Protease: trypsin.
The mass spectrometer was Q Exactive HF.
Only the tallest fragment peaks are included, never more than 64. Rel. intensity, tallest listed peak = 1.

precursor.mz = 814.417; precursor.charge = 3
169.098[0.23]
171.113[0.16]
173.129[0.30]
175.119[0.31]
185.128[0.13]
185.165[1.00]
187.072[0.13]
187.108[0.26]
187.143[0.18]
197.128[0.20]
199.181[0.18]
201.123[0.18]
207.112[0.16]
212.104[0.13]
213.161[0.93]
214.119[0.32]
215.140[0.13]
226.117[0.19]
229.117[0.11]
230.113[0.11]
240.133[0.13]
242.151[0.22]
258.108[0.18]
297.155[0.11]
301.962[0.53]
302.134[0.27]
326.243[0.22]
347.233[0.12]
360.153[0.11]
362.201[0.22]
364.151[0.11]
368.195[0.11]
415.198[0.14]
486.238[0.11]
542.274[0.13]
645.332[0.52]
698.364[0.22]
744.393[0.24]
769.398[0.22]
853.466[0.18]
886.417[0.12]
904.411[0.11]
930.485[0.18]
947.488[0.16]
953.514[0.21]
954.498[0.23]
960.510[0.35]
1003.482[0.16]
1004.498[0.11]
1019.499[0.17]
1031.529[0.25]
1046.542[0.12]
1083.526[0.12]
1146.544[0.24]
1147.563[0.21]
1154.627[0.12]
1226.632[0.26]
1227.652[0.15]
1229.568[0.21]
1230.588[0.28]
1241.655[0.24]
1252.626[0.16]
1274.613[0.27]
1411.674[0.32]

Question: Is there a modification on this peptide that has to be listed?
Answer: None.

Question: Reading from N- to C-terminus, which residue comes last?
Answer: Arginine (R)

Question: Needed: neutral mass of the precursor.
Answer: (m/z − 1.00728) × 3 = 2440.229 Da.

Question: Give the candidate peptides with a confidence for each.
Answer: VLIVESEFLHQDTWVGNAVER [very likely, 90%]

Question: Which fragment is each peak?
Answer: 185.17 a2, 213.16 b2, 645.33 y6, 1411.67 y12, 175.12 y1, 1274.61 y11, 1031.53 y9, 744.39 y7, 1146.54 y10, 326.24 b3, 930.49 y8, 364.15 internal-SEF

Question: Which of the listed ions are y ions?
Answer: y1, y6, y7, y8, y9, y10, y11 and y12.